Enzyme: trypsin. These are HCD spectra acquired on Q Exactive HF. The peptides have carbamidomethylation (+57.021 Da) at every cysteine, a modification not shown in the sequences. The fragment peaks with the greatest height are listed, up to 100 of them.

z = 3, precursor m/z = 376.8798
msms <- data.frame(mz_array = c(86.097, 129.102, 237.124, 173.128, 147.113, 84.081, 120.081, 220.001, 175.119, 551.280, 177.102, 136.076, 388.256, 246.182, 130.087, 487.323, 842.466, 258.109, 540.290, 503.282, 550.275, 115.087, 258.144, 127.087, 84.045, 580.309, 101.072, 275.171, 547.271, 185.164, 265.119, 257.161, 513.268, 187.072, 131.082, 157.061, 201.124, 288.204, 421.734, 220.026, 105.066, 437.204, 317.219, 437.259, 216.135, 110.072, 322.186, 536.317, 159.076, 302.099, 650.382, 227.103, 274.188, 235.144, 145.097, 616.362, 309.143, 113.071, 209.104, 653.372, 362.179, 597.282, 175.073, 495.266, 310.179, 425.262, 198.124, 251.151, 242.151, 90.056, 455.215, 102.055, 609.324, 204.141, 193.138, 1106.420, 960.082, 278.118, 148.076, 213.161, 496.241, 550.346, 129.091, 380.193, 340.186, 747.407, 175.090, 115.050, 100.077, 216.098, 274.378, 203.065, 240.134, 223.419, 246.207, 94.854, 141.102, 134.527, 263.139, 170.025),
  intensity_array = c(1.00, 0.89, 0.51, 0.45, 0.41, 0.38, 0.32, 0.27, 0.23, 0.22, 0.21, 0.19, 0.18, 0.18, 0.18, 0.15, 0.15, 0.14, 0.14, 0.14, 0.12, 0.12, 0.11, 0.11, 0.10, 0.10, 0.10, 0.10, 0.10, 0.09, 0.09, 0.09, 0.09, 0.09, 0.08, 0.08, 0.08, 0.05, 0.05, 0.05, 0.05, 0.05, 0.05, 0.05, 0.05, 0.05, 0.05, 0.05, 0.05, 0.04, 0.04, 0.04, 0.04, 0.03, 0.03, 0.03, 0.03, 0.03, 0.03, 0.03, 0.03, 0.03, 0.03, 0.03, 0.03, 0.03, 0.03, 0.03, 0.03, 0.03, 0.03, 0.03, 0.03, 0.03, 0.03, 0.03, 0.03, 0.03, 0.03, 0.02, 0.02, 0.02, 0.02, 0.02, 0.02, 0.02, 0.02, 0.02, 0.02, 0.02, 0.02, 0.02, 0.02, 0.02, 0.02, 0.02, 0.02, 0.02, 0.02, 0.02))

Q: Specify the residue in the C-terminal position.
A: Lysine (K).

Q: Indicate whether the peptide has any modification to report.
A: The answer is no.

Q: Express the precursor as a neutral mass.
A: Neutral mass = 3 × (m/z − 1.00728) = 1127.618 Da.

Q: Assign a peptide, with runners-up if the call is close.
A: ASKPEIDAAVK (very high)

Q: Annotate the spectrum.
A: imm(E-H2O) at 84.045; imm(K-NH3) at 84.081; imm(L/I) at 86.097; imm(E) at 102.055; y1-H2O at 129.102; y1-NH3 at 130.087; a2 at 131.082; y1 at 147.113; b2 at 159.076; internal-AAV at 242.151; y2 at 246.182; internal-DAA at 258.109; y3 at 317.219; internal-PEI at 340.186; y4 at 388.256; y8^2+ at 421.734; internal-PEID at 455.215; b5-NH3 at 496.241; y5 at 503.282; b5 at 513.268; b6-NH3 at 609.324; y6 at 616.362; y8 at 842.466